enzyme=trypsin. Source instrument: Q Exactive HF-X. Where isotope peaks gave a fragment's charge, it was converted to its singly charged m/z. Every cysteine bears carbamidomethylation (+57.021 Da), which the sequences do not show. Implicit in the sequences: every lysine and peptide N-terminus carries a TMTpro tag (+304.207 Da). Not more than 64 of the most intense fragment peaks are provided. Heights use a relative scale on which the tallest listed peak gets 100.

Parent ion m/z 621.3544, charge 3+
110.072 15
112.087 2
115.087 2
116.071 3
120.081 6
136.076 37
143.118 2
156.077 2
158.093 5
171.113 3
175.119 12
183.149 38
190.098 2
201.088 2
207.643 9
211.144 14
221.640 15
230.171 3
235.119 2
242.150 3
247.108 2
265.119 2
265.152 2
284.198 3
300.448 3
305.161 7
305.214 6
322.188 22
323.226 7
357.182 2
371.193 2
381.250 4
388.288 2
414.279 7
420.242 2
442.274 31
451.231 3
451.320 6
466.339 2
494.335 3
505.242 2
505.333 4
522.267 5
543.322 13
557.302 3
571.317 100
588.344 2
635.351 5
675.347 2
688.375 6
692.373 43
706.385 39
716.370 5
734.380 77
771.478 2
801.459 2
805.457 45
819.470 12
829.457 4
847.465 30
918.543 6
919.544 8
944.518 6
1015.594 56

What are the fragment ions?
| m/z | ion |
|---|---|
| 571.317 | b2 |
| 734.380 | b3 |
| 1015.594 | y9 |
| 805.457 | y7 |
| 692.373 | y6 |
| 706.385 | a3 |
| 183.149 | internal LP-CO |
| 136.076 | imm(Y) |
| 442.274 | b1 |
| 847.465 | b4 |
| 322.188 | y2 |
| 110.072 | imm(H) |
| 221.640 | b1^2+ |
| 211.144 | internal LP |
| 543.322 | a2 |
| 175.119 | y1 |
| 819.470 | a4 |
| 414.279 | a1 |
| 305.161 | y2-NH3 |
| 305.214 | intact tag |
| 944.518 | b5 |
| 120.081 | imm(F) |
| 918.543 | y8 |
| 716.370 | b3-H2O |
| 522.267 | y4 |
| 158.093 | y1-NH3 |
| 635.351 | y5 |
| 381.250 | internal PILG |
| 829.457 | b4-H2O |
| 242.150 | internal GLA |
| 171.113 | internal LG |
| 284.198 | internal ILG |
| 451.231 | y3 |
| 494.335 | internal PILGL |
| 201.088 | internal AE |
| 505.242 | y4-NH3 |
| 371.193 | internal GLAE |
| 675.347 | y6-NH3 |
| 112.087 | imm(R-NH3) |
| 143.118 | internal LG-CO |

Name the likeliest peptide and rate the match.
HEYLPILGLAEFR
Reliability: 99%

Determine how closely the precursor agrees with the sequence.
The calculated value is m/z 621.3547, and the resulting error is -0.5 ppm.